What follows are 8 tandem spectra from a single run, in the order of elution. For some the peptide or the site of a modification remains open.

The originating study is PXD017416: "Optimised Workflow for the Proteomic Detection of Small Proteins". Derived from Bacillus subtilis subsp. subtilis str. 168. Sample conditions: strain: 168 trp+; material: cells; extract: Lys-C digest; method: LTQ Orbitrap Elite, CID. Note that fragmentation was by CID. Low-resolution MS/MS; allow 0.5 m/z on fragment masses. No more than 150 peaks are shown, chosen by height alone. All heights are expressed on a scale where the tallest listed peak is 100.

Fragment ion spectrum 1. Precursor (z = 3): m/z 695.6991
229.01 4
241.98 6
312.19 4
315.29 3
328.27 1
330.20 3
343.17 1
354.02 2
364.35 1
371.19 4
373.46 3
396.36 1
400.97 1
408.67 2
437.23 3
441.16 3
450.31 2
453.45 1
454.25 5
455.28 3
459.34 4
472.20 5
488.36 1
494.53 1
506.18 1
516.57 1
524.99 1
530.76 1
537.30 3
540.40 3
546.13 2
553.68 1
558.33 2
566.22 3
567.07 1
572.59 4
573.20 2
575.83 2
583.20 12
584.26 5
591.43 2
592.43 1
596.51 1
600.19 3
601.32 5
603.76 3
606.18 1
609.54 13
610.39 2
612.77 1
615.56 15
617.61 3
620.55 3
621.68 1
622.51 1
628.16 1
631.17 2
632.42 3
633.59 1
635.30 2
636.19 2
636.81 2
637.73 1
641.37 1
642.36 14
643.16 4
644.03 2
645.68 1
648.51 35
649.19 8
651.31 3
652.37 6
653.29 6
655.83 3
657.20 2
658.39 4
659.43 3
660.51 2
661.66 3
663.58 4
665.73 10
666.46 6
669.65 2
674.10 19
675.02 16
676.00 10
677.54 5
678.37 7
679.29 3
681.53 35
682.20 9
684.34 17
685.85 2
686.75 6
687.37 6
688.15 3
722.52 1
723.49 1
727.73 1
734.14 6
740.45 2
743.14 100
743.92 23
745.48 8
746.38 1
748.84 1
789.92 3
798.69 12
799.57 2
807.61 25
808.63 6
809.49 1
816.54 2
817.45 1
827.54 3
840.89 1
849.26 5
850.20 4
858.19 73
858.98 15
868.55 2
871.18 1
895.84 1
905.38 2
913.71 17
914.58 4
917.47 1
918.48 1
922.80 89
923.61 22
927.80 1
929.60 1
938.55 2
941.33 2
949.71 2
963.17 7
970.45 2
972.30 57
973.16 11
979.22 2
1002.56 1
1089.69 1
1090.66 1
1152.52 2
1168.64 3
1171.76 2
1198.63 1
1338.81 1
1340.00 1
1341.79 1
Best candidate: [+43.0058]-VVETEPGIKGDTASGGTKPAK (prob. 0.80)
Neutral mass: 2084.075 Da
Annotated peaks: 315.29: y3; 658.39: y7; 745.48: y8; 459.34: y10++; 609.54: y13++; 665.73: y14++; 807.61: y17++; 858.19: y18++; 922.80: y19++; 615.56: y19+++; 972.30: y20++; 648.51: y20+++; 371.19: b3; 472.20: b4; 1168.64: b11; 913.71: y19-H2O++; 454.25: b4-H2O; 583.20: b5-H2O; 743.14: y16++ or b15++; 584.26: b5-H2O isotope; 746.38: y8 isotope

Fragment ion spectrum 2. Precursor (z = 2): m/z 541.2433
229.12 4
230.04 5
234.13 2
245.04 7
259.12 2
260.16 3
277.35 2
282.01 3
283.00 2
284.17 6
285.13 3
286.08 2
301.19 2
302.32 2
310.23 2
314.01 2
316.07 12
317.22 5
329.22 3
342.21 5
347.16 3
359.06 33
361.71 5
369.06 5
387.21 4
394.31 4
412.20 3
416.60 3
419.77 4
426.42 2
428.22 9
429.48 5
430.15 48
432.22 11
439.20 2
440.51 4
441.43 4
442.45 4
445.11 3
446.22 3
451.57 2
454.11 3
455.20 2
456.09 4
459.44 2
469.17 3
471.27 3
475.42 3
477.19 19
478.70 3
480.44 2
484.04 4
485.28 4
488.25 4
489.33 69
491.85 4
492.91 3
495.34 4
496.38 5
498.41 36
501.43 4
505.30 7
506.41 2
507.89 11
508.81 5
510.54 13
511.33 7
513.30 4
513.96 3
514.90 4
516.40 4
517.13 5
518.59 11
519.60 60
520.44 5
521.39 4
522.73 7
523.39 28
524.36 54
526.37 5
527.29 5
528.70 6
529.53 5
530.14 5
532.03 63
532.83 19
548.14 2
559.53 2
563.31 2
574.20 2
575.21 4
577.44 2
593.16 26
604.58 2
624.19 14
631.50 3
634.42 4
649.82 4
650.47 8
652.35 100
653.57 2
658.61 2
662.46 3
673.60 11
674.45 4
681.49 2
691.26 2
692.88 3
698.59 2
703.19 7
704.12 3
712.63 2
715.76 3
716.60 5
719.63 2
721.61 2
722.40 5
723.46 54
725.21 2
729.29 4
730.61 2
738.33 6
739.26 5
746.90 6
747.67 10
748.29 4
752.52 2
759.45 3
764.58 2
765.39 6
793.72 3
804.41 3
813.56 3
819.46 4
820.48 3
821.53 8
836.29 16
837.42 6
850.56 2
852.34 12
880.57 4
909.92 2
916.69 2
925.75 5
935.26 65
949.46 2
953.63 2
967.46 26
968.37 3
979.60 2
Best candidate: [+43.0058]-ADEAYGDAVK (prob. 0.85)
Matched intensity: 43%
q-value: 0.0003
Neutral mass: 1080.472 Da
Annotated peaks: 432.22: y4; 489.33: y5; 652.35: y6; 723.46: y7; 852.34: y8; 967.46: y9; 230.04: b2; 359.06: b3; 430.15: b4; 593.16: b5; 650.47: b6; 836.29: b8; 935.26: b9; 412.20: b4-H2O; 575.21: b5-H2O; 532.03: p-H2O++; 837.42: b8 isotope; 968.37: y9 isotope

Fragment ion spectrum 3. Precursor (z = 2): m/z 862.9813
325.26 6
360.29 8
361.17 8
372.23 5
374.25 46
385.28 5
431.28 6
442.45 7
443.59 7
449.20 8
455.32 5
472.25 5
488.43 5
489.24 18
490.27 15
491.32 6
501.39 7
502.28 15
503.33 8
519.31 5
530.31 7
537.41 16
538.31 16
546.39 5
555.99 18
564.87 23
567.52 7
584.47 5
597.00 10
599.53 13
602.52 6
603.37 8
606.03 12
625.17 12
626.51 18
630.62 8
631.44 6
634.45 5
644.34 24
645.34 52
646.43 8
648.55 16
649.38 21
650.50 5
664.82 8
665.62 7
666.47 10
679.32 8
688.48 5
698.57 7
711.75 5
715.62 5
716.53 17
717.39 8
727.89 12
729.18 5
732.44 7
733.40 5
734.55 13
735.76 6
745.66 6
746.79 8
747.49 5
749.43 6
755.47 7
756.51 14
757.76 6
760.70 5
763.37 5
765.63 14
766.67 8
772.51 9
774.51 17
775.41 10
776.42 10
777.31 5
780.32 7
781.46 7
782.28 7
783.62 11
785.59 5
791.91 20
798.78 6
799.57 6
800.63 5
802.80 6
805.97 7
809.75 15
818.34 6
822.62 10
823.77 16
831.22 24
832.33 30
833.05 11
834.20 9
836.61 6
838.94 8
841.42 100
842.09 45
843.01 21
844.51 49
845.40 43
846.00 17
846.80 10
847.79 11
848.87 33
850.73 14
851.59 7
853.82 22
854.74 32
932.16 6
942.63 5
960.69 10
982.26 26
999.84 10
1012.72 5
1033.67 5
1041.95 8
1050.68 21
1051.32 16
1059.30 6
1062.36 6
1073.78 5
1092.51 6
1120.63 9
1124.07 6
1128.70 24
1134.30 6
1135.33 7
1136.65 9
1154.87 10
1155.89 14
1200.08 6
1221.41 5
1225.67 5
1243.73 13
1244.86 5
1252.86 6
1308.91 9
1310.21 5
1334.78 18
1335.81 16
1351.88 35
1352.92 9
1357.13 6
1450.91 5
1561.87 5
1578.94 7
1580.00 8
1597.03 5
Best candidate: [+43.0058]-VLILDEPTRGVDVGAK (prob. 0.85)
Matched intensity: 18%
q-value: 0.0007
Neutral mass: 1723.948 Da
Annotated peaks: 374.25: y4; 489.24: y5; 645.34: y7; 1128.70: y11; 564.87: y11++; 1243.73: y12; 791.91: y15++; 1351.88: b12; 1450.91: b13; 1578.94: b15; 472.25: y5-NH3; 1225.67: y12-H2O; 1120.63: b10-NH3; 1334.78: b12-NH3; 1561.87: b15-NH3; 646.43: y7 isotope; 1244.86: y12 isotope; 1335.81: b12-NH3 isotope; 1352.92: b12 isotope; 1580.00: b15 isotope

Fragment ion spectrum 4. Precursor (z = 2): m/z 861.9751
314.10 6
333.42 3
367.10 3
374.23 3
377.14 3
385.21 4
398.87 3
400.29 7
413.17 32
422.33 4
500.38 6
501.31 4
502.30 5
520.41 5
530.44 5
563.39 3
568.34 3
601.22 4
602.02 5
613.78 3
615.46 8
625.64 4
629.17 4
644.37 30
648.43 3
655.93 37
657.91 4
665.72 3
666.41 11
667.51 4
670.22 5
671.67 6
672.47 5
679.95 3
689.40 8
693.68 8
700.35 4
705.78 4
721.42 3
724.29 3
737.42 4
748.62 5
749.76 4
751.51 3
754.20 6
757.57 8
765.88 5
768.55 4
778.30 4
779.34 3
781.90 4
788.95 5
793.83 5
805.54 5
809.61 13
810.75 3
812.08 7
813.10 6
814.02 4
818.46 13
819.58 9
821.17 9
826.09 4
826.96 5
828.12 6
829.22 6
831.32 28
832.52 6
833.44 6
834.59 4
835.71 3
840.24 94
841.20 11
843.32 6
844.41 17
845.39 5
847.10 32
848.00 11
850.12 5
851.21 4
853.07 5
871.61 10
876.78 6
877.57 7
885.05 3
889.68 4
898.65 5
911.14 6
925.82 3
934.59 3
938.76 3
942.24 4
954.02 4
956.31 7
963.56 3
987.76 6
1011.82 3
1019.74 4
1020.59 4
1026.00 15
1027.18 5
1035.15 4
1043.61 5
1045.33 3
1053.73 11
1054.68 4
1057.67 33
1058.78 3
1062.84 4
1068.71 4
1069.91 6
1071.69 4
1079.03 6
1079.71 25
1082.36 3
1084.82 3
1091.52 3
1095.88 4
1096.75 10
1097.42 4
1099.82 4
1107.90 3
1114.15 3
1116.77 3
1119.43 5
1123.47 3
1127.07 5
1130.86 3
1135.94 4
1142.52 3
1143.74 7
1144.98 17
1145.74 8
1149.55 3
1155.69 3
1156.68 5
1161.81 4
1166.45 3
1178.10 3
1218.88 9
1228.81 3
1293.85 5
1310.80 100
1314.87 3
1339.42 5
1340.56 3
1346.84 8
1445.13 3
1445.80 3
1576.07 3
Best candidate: [+43.0058]-GVNVPGVSVNLPGITEK (prob. 0.85)
Matched intensity: 27%
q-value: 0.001
Neutral mass: 1721.936 Da
Annotated peaks: 644.37: y6; 757.57: y7; 871.61: y8; 1057.67: y10; 1156.68: y11; 1310.80: y13; 655.93: y13++; 413.17: b4; 666.41: b7; 1079.71: b11; 1346.84: b14; 648.43: b7-H2O; 667.51: b7 isotope; 1058.78: y10 isotope

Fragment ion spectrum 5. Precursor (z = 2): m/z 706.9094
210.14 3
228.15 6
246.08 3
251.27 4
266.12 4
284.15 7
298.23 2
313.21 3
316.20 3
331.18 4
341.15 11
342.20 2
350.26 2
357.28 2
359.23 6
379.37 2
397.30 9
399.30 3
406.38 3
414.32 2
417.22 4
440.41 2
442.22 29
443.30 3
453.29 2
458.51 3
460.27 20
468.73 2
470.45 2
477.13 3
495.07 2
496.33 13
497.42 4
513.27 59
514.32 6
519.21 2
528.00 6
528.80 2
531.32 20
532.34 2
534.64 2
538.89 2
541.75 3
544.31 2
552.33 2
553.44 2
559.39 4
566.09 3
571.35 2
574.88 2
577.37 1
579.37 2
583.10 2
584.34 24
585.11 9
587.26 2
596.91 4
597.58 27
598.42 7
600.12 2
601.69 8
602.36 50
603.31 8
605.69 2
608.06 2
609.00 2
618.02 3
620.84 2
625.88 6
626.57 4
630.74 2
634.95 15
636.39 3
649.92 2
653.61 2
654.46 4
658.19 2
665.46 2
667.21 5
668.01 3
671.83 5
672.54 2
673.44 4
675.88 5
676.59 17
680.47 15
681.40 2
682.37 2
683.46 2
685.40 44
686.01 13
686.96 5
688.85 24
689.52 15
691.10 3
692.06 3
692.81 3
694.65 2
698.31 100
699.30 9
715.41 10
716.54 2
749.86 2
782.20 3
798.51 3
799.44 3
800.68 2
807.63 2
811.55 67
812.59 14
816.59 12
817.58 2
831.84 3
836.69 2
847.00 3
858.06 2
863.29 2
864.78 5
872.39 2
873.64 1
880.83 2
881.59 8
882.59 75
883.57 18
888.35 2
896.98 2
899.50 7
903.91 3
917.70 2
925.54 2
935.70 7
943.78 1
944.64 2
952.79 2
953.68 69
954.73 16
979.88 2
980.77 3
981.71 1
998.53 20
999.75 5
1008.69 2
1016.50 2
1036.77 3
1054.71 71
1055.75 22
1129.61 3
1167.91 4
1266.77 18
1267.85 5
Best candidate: [+43.0058]-TTLTAAITTVLHK (prob. 0.90)
Matched intensity: 61%
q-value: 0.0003
Neutral mass: 1411.804 Da
Annotated peaks: 284.15: y2; 397.30: y3; 496.33: y4; 597.58: y5; 811.55: y7; 882.59: y8; 953.68: y9; 1054.71: y10; 634.95: y12++; 246.08: b2; 359.23: b3; 460.27: b4; 531.32: b5; 602.36: b6; 715.41: b7; 816.59: b8; 1129.61: b11; 1266.77: b12; 680.47: y6-H2O; 935.70: y9-H2O; 228.15: b2-H2O; 341.15: b3-H2O; 442.22: b4-H2O; 513.27: b5-H2O; 584.34: b6-H2O; 798.51: b8-H2O; 899.50: b9-H2O; 998.53: b10-H2O; 331.18: a3; 497.42: y4 isotope; 532.34: b5 isotope; 598.42: y5 isotope; 603.31: b6 isotope; 716.54: b7 isotope; 812.59: y7 isotope; 817.58: b8 isotope; 883.57: y8 isotope; 954.73: y9 isotope; 1055.75: y10 isotope; 1267.85: b12 isotope

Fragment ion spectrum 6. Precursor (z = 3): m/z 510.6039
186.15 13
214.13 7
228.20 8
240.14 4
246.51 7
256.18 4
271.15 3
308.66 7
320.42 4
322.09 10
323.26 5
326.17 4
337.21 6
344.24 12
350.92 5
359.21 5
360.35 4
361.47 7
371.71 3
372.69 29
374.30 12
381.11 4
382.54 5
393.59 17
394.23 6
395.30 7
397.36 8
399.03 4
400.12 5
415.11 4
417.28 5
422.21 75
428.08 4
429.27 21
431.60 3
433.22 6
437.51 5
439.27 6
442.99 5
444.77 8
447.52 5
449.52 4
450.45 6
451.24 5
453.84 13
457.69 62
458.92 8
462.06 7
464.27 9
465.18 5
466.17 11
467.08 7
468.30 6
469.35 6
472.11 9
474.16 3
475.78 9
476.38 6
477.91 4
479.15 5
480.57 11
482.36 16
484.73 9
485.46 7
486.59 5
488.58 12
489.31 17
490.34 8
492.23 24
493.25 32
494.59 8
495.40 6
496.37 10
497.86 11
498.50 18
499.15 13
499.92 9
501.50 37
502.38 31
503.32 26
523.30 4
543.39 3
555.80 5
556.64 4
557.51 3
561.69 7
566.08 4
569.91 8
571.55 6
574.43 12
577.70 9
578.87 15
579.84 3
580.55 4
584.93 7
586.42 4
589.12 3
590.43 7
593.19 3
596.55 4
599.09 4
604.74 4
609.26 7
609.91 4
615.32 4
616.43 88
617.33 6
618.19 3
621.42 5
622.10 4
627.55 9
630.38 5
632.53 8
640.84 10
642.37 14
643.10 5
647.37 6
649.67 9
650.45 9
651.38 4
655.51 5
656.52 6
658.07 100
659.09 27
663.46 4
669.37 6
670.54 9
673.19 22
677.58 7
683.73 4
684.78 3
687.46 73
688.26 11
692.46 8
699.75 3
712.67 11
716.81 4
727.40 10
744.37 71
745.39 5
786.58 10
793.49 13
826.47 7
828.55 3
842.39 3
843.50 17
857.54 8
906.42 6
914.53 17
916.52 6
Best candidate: [+57.0215]-GMEQAVAVAIENLK (prob. 0.55)
Neutral mass: 1528.790 Da
Annotated peaks: 374.30: y3; 616.43: y5; 687.46: y6; 344.24: y6++; 786.58: y7; 857.54: y8; 429.27: y8++; 744.37: b7; 372.69: b7++; 843.50: b8; 422.21: b8++; 914.53: b9; 457.69: b9++; 617.33: y5 isotope; 745.39: b7 isotope

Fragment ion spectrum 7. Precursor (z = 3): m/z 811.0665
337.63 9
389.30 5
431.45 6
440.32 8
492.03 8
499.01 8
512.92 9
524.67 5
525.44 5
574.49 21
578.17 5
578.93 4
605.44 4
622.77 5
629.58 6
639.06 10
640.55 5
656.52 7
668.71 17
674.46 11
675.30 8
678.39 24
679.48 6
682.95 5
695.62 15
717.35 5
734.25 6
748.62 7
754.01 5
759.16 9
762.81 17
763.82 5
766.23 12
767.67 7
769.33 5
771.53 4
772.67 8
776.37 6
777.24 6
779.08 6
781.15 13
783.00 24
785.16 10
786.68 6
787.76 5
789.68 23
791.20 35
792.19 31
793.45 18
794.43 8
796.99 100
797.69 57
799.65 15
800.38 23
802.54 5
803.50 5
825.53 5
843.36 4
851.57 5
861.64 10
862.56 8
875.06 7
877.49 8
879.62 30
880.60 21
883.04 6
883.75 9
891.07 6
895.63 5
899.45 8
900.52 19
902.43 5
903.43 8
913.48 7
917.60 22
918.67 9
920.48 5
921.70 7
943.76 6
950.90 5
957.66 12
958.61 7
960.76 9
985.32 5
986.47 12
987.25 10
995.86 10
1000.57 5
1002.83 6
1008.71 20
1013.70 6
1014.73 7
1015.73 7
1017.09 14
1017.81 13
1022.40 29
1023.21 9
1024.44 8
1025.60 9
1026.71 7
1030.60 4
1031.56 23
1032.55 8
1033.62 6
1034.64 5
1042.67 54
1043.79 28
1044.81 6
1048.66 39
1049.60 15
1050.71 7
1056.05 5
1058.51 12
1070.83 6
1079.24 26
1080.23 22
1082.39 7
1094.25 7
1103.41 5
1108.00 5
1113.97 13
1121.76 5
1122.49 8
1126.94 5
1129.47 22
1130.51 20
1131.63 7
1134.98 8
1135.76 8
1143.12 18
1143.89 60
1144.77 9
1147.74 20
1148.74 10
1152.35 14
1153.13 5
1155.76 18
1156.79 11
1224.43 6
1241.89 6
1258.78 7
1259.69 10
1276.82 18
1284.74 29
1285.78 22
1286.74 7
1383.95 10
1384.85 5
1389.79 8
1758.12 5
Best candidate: [+43.0058]-LFRFANSYLEVMNERENQK (prob. 0.85)
Matched intensity: 37%
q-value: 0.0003
Neutral mass: 2430.178 Da
Annotated peaks: 389.30: y3; 674.46: y5; 917.60: y7; 1048.66: y8; 1147.74: y9; 574.49: y9++; 1276.82: y10; 1389.79: y11; 695.62: y11++; 986.47: y16++; 678.39: b5; 440.32: b7++; 1042.67: b8; 1155.76: b9; 1284.74: b10; 1383.95: b11; 1758.12: b14; 957.66: b15++; 1022.40: b16++; 1079.24: b17++; 1143.12: b18++; 762.81: b18+++; 656.52: y5-H2O; 900.52: y7-NH3; 1030.60: y8-H2O; 1031.56: y8-NH3; 1258.78: y10-H2O; 1259.69: y10-NH3; 861.64: b7-H2O; 1025.60: b8-NH3; 639.06: y10++ or b15+++; 879.62: b7 or b14++; 679.48: b5 isotope; 918.67: y7 isotope; 1032.55: y8-NH3 isotope; 1043.79: b8 isotope; 1049.60: y8 isotope; 1148.74: y9 isotope; 1156.79: b9 isotope; 1285.78: b10 isotope; 1384.85: b11 isotope

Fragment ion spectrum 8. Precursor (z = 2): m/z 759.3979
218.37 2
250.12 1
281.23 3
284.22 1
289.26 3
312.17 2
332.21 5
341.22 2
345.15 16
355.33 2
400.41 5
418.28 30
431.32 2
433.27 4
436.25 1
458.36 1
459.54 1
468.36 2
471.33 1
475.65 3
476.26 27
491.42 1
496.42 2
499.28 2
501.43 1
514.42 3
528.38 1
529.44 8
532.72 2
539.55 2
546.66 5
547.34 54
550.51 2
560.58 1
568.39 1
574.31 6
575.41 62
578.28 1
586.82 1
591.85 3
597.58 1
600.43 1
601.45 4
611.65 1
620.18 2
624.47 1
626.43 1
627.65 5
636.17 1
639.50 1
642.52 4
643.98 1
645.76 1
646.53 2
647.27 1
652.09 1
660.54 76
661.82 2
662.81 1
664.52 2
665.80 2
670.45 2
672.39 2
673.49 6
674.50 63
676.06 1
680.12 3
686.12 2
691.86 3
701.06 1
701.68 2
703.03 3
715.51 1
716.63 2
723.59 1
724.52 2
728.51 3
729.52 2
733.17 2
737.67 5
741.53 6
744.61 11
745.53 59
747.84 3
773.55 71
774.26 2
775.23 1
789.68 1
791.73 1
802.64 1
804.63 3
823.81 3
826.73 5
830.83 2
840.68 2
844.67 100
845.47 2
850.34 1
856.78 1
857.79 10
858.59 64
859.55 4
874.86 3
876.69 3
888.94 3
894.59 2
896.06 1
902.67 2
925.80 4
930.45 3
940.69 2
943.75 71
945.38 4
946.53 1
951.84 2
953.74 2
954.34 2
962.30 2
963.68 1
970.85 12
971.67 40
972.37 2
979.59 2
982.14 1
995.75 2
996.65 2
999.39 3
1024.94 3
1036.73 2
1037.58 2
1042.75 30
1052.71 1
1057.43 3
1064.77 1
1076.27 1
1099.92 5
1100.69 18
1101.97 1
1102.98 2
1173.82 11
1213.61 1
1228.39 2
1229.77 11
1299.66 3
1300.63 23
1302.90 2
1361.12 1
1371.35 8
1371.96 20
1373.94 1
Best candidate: [+43.0058]-TAEMVVAIIEEAAK (prob. 0.90)
Matched intensity: 75%
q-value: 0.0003
Neutral mass: 1516.781 Da
Annotated peaks: 289.26: y3; 418.28: y4; 547.34: y5; 660.54: y6; 773.55: y7; 844.67: y8; 943.75: y9; 1042.75: y10; 1173.82: y11; 1302.90: y12; 345.15: b3; 476.26: b4; 575.41: b5; 674.50: b6; 745.53: b7; 858.59: b8; 971.67: b9; 1100.69: b10; 1229.77: b11; 1300.63: b12; 1371.96: b13; 400.41: y4-H2O; 529.44: y5-H2O; 642.52: y6-H2O; 859.55: b8 isotope